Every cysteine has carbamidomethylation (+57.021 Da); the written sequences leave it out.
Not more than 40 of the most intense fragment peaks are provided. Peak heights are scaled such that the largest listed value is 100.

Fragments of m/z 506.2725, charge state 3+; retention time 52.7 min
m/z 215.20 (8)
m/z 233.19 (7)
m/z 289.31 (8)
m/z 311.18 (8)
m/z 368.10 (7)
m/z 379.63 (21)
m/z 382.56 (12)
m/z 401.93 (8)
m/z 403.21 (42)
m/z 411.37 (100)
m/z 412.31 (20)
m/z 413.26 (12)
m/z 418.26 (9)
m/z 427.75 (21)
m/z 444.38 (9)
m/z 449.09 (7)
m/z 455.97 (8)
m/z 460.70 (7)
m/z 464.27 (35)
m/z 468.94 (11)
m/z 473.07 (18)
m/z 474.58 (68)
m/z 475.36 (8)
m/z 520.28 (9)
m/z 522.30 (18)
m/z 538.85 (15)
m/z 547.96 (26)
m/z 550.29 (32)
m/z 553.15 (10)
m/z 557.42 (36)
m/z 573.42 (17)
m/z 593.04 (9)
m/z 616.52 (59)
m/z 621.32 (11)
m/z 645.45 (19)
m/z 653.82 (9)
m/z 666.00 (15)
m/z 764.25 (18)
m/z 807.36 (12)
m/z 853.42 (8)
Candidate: WVHASPEHVVVTR
How sure: 0.99
Other possibilities: -
Chemical formula: C69H105N21O18
Monoisotopic mass: 1515.7946 Da
Error: +0.7 ppm
Intensity explained: 49%
Bond coverage: 8 of 12
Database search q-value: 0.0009
Neutral mass: 1515.796 Da
Order not fixed by the main ion series: A4-S5, P6-E7, T12-R13
Annotation: 411.37 = y11^3 or y7-H2O^2 | 444.38 = y12^3 | 468.94 = y8^2 | 473.07 = b8^2 | 474.58 = y4 | 522.30 = b9^2 | 538.85 = y10-H2O^2 | 547.96 = y10^2 | 573.42 = y5 | 616.52 = y11^2 | 621.32 = b11^2 | 666.00 = y12^2 | 807.36 = b7

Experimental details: The sample analysed here came from Homo sapiens. Digestion: trypsin. Instrument used: LTQ Orbitrap Elite. Fragmentation used: CID. Expect fragment mass errors of up to 0.5 m/z.